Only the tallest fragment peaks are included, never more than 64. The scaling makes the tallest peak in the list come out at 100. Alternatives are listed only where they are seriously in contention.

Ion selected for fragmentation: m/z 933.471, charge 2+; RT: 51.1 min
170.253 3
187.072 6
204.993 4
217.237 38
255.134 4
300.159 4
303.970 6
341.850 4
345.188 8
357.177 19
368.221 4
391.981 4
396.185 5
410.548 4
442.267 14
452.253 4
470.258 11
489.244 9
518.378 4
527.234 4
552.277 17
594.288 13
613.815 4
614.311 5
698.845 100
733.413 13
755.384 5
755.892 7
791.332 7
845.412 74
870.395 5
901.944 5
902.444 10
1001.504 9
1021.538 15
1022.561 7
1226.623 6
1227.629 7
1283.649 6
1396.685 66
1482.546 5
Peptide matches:
* GEIGLP(ox)GPQGVP(ox)GSVGSP(ox)GR (0.75)
Measured neutral mass: 1864.927 Da
Interpreted peaks:
m/z 187.07: b2
m/z 300.16: b3
m/z 345.19: y3
m/z 357.18: b4
m/z 442.27: a5
m/z 452.25: b5-H2O
m/z 470.26: b5
m/z 489.24: y5
m/z 552.28: int(P(ox)GPQGV)
m/z 613.82: y13++
m/z 614.31: y13++ 13C
m/z 698.85: y15++
m/z 755.38: y16++
m/z 755.89: y16++ 13C
m/z 845.41: y9
m/z 1001.50: y11
m/z 1021.54: b11
m/z 1226.62: y13
m/z 1227.63: y13 13C
m/z 1283.65: y14
m/z 1396.69: y15

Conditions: Species: Bos taurus. The sample: material: hypothalamic arcuate nucleus. Protein cleavage by trypsin. Note that the data were acquired on Q Exactive HF with HCD fragmentation.